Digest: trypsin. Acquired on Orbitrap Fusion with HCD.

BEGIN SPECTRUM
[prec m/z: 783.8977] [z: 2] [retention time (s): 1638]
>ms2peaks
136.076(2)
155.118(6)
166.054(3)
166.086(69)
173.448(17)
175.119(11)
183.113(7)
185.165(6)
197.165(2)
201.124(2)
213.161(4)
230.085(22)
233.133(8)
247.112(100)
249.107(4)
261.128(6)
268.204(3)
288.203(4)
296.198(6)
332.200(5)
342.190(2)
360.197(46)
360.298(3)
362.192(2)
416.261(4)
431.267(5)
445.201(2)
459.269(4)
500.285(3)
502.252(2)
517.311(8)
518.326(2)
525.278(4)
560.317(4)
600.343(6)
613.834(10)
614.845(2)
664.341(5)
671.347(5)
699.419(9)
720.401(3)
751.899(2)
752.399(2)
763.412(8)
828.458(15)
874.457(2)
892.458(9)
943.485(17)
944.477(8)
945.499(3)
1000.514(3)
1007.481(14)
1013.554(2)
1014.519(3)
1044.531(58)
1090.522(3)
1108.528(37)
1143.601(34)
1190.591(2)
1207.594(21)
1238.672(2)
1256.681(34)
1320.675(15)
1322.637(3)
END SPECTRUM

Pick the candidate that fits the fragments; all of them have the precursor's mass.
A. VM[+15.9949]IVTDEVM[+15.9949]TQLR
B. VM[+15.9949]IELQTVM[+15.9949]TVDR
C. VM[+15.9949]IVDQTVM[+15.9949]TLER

A. Matched b and y ion counts: 15 for A, 5 for B and 7 for C.

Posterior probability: 99%
Matched peaks:
mz,ion
175.119,y1
183.113,b2-CH4SO
185.165,IV-CO internal
201.124,VT internal
213.161,IV internal
233.133,M[+15.9949]I-CO internal
247.112,b2
261.128,M[+15.9949]I internal
288.203,y2
296.198,b3-CH4SO
332.200,a3
342.190,b3-H2O
360.197,b3
416.261,y3
431.267,a4
459.269,b4
500.285,y4-NH3
517.311,y4
560.317,b5
600.343,y5-CH4SO
664.341,y5
699.419,y6-CH4SO
751.899,p-CH4SO^2+
752.399,p-CH4SO^2+ M+1
763.412,y6
828.458,y7-CH4SO
874.457,y7-H2O
892.458,y7
943.485,y8-CH4SO
1007.481,y8
1044.531,y9-CH4SO
1090.522,y9-H2O
1108.528,y9
1143.601,y10-CH4SO
1190.591,y10-NH3
1207.594,y10
1256.681,y11-CH4SO
1320.675,y11